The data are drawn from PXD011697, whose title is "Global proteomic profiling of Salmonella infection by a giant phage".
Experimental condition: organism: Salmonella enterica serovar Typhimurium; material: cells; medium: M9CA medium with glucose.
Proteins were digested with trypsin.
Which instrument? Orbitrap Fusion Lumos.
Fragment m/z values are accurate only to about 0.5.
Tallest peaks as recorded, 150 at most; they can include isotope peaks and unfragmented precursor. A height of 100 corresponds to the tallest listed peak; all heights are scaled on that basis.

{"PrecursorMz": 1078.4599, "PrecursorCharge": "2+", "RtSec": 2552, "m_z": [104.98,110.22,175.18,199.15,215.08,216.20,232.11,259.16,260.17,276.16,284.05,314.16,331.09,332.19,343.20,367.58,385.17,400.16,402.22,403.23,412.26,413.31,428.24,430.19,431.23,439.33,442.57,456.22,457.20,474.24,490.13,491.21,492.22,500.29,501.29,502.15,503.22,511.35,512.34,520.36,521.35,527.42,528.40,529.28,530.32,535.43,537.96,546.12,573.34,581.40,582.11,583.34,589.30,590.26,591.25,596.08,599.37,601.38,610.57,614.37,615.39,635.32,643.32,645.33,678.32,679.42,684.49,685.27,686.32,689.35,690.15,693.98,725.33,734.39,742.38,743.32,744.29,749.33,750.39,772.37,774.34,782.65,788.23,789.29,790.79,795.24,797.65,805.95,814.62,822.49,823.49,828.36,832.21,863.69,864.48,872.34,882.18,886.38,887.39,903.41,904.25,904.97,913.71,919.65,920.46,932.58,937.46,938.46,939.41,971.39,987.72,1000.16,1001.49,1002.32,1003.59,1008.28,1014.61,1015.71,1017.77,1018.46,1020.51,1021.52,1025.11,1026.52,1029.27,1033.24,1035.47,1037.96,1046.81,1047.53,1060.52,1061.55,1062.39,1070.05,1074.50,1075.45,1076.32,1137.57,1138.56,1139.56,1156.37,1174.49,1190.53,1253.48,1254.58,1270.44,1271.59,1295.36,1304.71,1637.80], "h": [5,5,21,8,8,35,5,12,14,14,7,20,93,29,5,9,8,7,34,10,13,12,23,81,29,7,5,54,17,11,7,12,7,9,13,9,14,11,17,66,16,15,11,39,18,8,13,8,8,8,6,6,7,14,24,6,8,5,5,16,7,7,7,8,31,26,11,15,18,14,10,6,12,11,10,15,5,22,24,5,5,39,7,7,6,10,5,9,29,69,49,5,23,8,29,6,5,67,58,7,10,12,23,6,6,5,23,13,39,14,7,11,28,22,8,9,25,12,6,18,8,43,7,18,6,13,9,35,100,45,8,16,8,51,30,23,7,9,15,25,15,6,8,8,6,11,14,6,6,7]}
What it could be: {"SQDVVC[Carbamidomethyl]VDDHN[Deamidated]HASAPM[Oxidation]TR": "very likely, 95%"}
Modified residues: carbamidomethylation on C6, deamidation on N11 and oxidation on M17; Calculated monoisotopic mass: 2154.9059 Da; Observed mass: 2154.905 Da; Order not shown by the fragments: S1-Q2, P16-M17
What each peak is: 175.18 -> y1, 276.16 -> y2, 520.36 -> y4, 591.25 -> y5, 678.32 -> y6, 749.33 -> y7, 886.38 -> y8, 1001.49 -> y9, 1138.56 -> y10, 734.39 -> y13²⁺, 814.62 -> y14²⁺, 216.20 -> b2, 331.09 -> b3, 430.19 -> b4, 529.28 -> b5, 689.35 -> b6, 788.23 -> b7, 903.41 -> b8, 1018.46 -> b9, 1270.44 -> b11, 259.16 -> y2-NH3, 503.22 -> y4-NH3, 573.34 -> y5-H2O, 199.15 -> b2-NH3, 314.16 -> b3-NH3, 412.26 -> b4-H2O, 511.35 -> b5-H2O, 512.34 -> b5-NH3, 1137.57 -> b10-H2O, 402.22 -> a4, 501.29 -> a5 or y9²⁺, 1253.48 -> y11 or b11-NH3, 110.22 -> imm H, 431.23 -> b4 13C, 521.35 -> y4 13C, 530.32 -> b5 13C, 1002.32 -> y9 13C